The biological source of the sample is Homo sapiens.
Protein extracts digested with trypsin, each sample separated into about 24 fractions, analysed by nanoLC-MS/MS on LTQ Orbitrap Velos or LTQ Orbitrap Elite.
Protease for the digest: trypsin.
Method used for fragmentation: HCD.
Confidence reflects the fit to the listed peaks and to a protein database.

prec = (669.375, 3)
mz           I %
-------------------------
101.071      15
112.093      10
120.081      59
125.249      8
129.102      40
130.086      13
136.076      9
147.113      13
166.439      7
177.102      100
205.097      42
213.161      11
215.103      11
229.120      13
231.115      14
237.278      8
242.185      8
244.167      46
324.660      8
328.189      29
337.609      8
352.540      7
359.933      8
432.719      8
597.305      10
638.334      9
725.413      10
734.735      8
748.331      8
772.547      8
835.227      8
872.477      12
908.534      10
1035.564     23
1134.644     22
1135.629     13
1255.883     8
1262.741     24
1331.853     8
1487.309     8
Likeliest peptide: GFVDLVIKVYFKDTHPK
P(correct): 90%
Elemental formula: C97H148N22O24
Calculated monoisotopic mass: 2005.1037 Da
Backbone bonds with an ion: 5 of 16
Neutral mass: 2005.103 Da
Stretches of unproven order: G1-F2, V3-Y10, F11-K12, D13-H15
Fragment ions:
- 147.113: y1 +K
- 244.167: y2 +P
- 597.305: y5 +DTH
- 872.477: y7 +FK
- 205.097: b2 +GF
- 1134.644: b10
- 129.102: y1-18
- 130.086: y1-17
- 177.102: a2
- 213.161: LV internal
- 215.103: VD internal
- 229.120: DL internal
- 242.185: IK internal
- 328.189: VDL internal
- 120.081: imm(F)
- 136.076: imm(Y)